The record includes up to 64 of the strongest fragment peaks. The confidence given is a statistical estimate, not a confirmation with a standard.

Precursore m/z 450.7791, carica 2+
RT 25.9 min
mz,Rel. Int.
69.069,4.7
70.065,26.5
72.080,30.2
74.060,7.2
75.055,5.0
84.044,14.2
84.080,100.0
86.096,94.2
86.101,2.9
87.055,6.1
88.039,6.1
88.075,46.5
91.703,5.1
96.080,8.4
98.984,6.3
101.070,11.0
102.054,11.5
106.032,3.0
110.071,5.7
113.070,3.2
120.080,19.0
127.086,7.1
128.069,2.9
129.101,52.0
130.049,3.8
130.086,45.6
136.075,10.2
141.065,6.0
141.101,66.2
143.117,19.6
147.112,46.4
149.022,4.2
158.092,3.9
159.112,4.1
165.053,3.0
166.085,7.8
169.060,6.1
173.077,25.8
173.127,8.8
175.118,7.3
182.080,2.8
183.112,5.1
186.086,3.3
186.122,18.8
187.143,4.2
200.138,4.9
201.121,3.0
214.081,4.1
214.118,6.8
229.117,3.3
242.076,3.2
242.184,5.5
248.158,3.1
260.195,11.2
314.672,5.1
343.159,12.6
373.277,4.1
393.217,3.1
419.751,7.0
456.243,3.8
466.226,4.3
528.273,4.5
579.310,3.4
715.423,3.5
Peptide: (+57.02)-KLNDLIK
Conf.: 75%
Also possible: something else (prob. 25%)
Neutral mass: 899.544 Da
Fragment matches:
- 84.080: imm K-NH3
- 86.096: imm L/I
- 87.055: imm N
- 88.039: imm D
- 129.101: y1-H2O+
- 130.086: y1-NH3+
- 147.112: y1+
- 186.122: b1+
- 242.184: y2-H2O+
- 260.195: y2+
- 343.159: int. LND
- 373.277: y3+
- 456.243: int. LNDL
- 528.273: b4+
- 715.423: y6+

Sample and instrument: Digestion protease: trypsin. Fragmentation technique: HCD.